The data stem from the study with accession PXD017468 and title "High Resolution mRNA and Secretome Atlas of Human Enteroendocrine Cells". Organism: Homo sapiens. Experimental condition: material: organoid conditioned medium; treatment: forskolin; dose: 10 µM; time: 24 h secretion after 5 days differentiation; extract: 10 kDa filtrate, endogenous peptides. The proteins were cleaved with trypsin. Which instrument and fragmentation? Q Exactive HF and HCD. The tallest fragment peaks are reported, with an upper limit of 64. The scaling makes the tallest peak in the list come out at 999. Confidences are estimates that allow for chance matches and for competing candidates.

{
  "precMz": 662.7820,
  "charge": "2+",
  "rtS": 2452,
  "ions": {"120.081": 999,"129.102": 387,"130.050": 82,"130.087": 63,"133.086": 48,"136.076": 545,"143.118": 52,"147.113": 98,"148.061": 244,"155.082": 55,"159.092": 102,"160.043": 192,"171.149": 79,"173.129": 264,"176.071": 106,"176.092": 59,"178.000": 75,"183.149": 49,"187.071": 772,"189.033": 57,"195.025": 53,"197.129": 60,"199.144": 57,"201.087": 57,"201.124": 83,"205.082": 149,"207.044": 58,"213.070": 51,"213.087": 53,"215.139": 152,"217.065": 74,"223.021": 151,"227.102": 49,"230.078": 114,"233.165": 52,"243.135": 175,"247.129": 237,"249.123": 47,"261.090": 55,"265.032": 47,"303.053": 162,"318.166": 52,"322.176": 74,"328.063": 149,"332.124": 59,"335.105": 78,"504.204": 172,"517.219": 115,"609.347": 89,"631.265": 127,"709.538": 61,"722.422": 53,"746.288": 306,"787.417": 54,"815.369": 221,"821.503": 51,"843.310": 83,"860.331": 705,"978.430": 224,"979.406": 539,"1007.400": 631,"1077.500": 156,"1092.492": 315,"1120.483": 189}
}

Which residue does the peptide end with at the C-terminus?
G, glycine.

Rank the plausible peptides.
  RDNMNDNFLEG - 0.99

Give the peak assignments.
205.082 y2, 318.166 y3, 517.219 b4, 631.265 b5, 746.288 b6, 860.331 b7, 1007.400 b8, 504.204 b8^2, 1120.483 b9, 187.071 y2-18, 843.310 b7-17, 979.406 a8, 1092.492 a9, 120.081 immonium F

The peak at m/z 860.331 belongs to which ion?
What appears at m/z 860.331 is b7, namely the first 7 residues (RDNMNDN), charge 1+.

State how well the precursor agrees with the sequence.
A theoretical m/z of 662.7830 puts the error at -1.4 ppm.

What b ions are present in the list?
b4, b5, b6, b7, b8 and b9.

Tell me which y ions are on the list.
y2 and y3.